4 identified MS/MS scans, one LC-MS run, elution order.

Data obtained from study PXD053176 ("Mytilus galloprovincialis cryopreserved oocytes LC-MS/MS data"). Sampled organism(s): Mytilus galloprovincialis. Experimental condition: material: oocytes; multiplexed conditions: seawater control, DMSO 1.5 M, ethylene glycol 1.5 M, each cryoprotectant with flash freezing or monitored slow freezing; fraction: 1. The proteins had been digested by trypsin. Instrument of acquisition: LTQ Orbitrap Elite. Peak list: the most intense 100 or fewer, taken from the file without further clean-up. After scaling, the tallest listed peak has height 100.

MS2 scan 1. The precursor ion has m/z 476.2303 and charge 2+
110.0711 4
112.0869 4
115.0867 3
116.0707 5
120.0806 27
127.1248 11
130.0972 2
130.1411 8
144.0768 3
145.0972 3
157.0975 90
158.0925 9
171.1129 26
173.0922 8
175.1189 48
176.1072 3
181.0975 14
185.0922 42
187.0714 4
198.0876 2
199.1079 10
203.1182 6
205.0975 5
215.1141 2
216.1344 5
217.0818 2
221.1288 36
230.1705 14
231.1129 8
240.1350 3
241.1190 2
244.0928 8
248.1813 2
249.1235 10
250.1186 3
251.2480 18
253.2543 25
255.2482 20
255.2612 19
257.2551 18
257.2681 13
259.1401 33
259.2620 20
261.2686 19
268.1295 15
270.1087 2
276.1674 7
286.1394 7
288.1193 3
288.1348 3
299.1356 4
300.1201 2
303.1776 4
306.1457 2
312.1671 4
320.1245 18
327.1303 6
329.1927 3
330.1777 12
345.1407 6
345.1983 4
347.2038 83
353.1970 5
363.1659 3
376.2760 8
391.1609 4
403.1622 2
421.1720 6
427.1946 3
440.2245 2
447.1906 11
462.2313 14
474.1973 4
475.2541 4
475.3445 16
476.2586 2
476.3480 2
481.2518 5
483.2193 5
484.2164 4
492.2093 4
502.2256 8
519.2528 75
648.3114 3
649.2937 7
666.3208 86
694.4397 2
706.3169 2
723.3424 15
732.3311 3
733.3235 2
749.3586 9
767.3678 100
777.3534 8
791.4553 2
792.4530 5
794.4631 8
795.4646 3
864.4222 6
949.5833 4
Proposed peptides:
#1 SPTFGDATR [99%]
PTMs: none | Monoisotopic mass: 950.4458 Da
Annotation:
mz,ion
112.0869,Imm-R-NH3
120.0806,Imm-F
127.1248,reporter
130.1411,reporter
145.0972,internal AT-CO
157.0975,a2
158.0925,y1-NH3
171.1129,internal PT-CO
173.0922,internal AT
175.1189,y1
181.0975,internal PT-H2O
185.0922,b2
187.0714,internal DA
199.1079,internal PT
205.0975,internal FG
221.1288,internal TF-CO
231.1129,internal TF-H2O
244.0928,internal GDA
249.1235,internal TF
259.1401,y2-NH3
268.1295,b3-H2O
270.1087,internal DAT-H2O
276.1674,y2
286.1394,b3
288.1193,internal DAT
288.1348,internal TFG-H2O
306.1457,internal TFG
320.1245,internal FGD
329.1927,y3-H2O
330.1777,y3-NH3
345.1407,internal GDAT
347.2038,y3
391.1609,internal FGDA
421.1720,internal TFGD
462.2313,y4
502.2256,y5-NH3
519.2528,y5
648.3114,y6-H2O
649.2937,y6-NH3
666.3208,y6
749.3586,y7-H2O
767.3678,y7
864.4222,y8

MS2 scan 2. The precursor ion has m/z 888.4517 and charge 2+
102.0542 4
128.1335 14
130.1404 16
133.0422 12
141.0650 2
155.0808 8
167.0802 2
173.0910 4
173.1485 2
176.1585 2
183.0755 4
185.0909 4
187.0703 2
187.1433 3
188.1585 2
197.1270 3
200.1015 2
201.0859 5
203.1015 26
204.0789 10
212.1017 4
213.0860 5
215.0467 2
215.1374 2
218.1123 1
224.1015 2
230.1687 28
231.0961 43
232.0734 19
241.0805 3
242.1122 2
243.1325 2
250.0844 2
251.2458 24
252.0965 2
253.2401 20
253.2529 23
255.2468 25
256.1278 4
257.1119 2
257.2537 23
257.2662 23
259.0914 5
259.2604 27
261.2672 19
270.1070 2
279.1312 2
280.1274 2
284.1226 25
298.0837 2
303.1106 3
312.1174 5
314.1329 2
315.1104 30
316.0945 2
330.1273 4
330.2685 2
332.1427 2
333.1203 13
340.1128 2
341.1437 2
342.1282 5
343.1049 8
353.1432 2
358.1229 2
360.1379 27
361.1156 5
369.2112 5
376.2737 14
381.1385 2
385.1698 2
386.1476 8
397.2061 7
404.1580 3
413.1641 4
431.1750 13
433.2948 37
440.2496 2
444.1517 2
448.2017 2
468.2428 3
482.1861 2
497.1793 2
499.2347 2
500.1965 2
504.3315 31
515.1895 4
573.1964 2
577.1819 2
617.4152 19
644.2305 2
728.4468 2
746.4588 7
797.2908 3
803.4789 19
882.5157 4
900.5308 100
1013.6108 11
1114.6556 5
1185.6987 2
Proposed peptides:
#1 TEEAC[+57.0215]ATLPGELAGK[+229.1629] [99%]
PTMs: carbamidomethylation on C5 and a TMT 6/10/11-plex tag on K15 | Monoisotopic mass: 1774.8974 Da | From protein: Arginine kinase (MGAL_10B039074, A0A8B6G3L2) | Location: 168-182
Annotation:
mz,ion
102.0542,Imm-E
128.1335,reporter
130.1404,reporter
133.0422,Imm-C(cam)
155.0808,internal PG
173.0910,internal AT
183.0755,internal EA-H2O
187.0703,internal GE
187.1433,internal TL-CO
197.1270,internal TL-H2O
201.0859,internal EA
203.1015,a2
204.0789,internal AC[+57.0215]-CO
213.0860,b2-H2O
215.1374,internal TL
230.1687,cleaved tag
231.0961,b2
232.0734,internal AC[+57.0215]
241.0805,internal EE-H2O
243.1325,internal EL
259.0914,internal EE
284.1226,internal PGE
303.1106,internal AC[+57.0215]A
312.1174,internal EEA-H2O
315.1104,internal C[+57.0215]AT-H2O
330.1273,internal EEA
332.1427,a3
333.1203,internal C[+57.0215]AT
342.1282,b3-H2O
343.1049,internal EAC[+57.0215]-H2O
360.1379,b3
361.1156,internal EAC[+57.0215]
369.2112,internal TLPG
376.2737,y1
397.2061,internal LPGE
404.1580,internal AC[+57.0215]AT
413.1641,b4-H2O
431.1750,b4
433.2948,y2
468.2428,internal PGELA
504.3315,y3
573.1964,b5-H2O
617.4152,y4
644.2305,b6-H2O
728.4468,y5-H2O
746.4588,y5
803.4789,y6
882.5157,y7-H2O
900.5308,y7
1013.6108,y8
1114.6556,y9
1185.6987,y10

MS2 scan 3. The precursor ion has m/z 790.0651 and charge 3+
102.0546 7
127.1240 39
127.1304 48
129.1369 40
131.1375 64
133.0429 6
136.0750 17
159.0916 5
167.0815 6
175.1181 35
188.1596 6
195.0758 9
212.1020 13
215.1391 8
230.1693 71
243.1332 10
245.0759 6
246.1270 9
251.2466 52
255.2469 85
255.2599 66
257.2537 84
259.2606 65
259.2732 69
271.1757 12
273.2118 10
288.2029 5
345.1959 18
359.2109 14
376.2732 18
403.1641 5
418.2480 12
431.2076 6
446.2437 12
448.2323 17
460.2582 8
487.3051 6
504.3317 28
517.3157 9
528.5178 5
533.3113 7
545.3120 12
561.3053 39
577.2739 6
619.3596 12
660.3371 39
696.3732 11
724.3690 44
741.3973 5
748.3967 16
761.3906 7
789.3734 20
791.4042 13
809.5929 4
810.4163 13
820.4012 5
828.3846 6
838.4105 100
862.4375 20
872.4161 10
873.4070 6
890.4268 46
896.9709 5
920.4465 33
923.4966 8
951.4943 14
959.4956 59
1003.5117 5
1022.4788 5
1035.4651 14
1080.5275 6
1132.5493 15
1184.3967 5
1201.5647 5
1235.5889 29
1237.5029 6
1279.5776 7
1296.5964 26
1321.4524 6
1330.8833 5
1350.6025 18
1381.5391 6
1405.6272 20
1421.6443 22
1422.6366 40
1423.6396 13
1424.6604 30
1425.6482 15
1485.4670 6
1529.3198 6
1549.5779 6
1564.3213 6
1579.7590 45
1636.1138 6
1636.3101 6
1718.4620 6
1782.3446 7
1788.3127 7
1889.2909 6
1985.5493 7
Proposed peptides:
#1 [+229.1629]-ETTYNIETDIPNEDQK[+229.1629] [99%]
PTMs: a TMT 6/10/11-plex tag on the N-terminus and a TMT 6/10/11-plex tag on K16 | Monoisotopic mass: 2367.1847 Da | Peptide ends: one end was not made by the enzyme
Annotation:
mz,ion
102.0546,Imm-E
127.1240,reporter
127.1304,reporter
129.1369,reporter
131.1375,reporter
136.0750,Imm-Y
230.1693,cleaved tag
359.2109,b1
376.2732,y1
460.2582,b2
487.3051,y2-NH3
504.3317,y2
533.3113,a3
561.3053,b3
619.3596,y3
696.3732,a4
724.3690,b4
748.3967,y4
810.4163,a5
820.4012,b5-H2O
838.4105,b5
862.4375,y5
923.4966,a6
951.4943,b6
959.4956,y6
1080.5275,b7
1279.5776,b9-NH3

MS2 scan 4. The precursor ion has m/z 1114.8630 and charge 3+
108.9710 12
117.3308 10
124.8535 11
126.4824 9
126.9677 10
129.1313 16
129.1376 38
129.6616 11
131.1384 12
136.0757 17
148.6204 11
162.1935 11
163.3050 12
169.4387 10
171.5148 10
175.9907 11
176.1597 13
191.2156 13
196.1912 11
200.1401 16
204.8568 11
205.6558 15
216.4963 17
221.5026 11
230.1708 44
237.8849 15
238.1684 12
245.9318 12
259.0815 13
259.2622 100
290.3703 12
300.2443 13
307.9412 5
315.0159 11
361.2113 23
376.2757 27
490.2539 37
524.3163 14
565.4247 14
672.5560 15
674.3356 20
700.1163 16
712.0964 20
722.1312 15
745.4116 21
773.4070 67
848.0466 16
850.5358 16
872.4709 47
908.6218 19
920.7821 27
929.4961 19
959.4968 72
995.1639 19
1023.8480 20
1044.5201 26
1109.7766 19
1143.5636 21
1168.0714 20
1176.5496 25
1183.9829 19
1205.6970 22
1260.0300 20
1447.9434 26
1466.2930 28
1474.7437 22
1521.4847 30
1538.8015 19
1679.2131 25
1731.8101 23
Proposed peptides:
#1 [+229.1629]-MEPSVVGDC[+57.0215]ETTYNIETDIPNEDQK[+229.1629] [90%]
PTMs: a TMT 6/10/11-plex tag on the N-terminus, carbamidomethylation on C9 and a TMT 6/10/11-plex tag on K25 | Monoisotopic mass: 3341.5685 Da | Peptide ends: one end was not made by the enzyme
Annotation:
mz,ion
129.1313,reporter
129.1376,reporter
131.1384,reporter
136.0757,Imm-Y
230.1708,cleaved tag
361.2113,b1
376.2757,y1
490.2539,b2
674.3356,b4
745.4116,a5
773.4070,b5
872.4709,b6
929.4961,b7
959.4968,y6
1044.5201,b8